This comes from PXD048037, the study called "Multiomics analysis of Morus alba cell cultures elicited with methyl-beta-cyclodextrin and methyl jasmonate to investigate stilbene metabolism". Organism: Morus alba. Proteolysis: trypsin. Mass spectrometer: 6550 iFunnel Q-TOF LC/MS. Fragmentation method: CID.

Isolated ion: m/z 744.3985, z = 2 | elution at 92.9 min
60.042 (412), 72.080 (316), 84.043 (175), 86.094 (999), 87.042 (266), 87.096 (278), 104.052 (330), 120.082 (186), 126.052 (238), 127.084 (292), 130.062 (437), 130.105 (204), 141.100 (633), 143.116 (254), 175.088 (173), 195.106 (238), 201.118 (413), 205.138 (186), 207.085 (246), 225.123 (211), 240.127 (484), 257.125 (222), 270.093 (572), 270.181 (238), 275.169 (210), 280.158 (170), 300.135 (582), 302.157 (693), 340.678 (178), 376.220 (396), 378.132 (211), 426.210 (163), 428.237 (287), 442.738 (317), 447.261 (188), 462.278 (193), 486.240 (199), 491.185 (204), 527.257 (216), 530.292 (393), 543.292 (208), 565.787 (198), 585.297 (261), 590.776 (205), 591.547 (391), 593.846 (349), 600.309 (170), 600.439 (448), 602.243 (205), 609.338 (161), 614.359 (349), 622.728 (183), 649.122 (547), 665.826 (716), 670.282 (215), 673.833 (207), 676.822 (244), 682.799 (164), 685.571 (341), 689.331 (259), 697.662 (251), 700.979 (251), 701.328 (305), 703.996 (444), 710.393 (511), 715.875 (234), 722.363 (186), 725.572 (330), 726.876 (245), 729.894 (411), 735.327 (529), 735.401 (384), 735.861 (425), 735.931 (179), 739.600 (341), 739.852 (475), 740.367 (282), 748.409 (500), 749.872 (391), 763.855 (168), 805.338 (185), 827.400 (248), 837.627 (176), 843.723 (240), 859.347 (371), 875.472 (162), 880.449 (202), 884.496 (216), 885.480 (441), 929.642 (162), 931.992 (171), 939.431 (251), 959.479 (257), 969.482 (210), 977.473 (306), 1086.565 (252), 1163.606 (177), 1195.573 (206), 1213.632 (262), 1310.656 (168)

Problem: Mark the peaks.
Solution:
275.169: y2 +QK
376.220: y3 +T
447.261: y4 +A
748.409: y7 +SIT
885.480: y8 +H
543.292: y10²⁺ +TV
715.875: y13²⁺ +LMT
302.157: b3 +GLM
740.367: b7
827.400: b8 +S
1213.632: b12
530.292: y5-H2O
486.240: b5-H2O
585.297: b6-H2O
722.363: b7-H2O
143.116: a2
735.401: precursor-H2O²⁺
72.080: imm V
84.043: imm Q-NH3
86.094: imm L/I
104.052: imm M

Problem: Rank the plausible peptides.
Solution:
1. GLMTTVHSITATQK, probability 99%

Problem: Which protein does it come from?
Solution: glyceraldehyde-3-phosphate dehydrogenase (phosphorylating) (g3pdh, A0A1S6PVK8), residues 3 to 16; the same sequence is also encoded elsewhere (other genes: 2).

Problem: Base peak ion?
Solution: At m/z 86.094: imm L/I, corresponding to the immonium ion of leucine or isoleucine.